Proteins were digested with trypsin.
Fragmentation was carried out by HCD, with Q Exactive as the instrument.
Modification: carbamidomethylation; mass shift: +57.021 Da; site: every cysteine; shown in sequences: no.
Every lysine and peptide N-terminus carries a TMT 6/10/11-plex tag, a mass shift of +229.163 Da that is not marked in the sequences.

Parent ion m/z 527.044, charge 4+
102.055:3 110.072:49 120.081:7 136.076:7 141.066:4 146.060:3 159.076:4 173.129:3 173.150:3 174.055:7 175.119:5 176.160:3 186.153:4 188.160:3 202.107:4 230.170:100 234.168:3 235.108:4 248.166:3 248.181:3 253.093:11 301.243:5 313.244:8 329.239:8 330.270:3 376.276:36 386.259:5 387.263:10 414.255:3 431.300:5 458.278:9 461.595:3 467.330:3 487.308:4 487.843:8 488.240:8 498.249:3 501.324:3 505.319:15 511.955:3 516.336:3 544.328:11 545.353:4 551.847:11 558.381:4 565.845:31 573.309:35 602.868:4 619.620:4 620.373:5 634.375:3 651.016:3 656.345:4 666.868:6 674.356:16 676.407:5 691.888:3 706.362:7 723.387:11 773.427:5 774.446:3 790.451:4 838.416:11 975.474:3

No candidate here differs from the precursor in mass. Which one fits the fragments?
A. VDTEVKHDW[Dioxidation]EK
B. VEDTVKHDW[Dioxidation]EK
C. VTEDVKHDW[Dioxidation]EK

The answer is B, VEDTVKHDW[Dioxidation]EK.

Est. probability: 90%
Assigned peaks: 230.170 cleaved tag; 110.072 imm(H); 376.276 y1; 573.309 b3; 565.845 b6^2; 674.356 b4; 505.319 y2; 723.387 y3; 838.416 y4; 253.093 HD internal; 458.278 b2; 488.240 y5^2; 329.239 b1; 706.362 y3-NH3; 666.868 y6^2; 773.427 b5; 301.243 a1; 656.345 b4-H2O; 487.308 y2-H2O; 558.381 TVK internal; 461.595 b8^3; 975.474 y5; 634.375 b7^2; 102.055 imm(E); 691.888 b8^2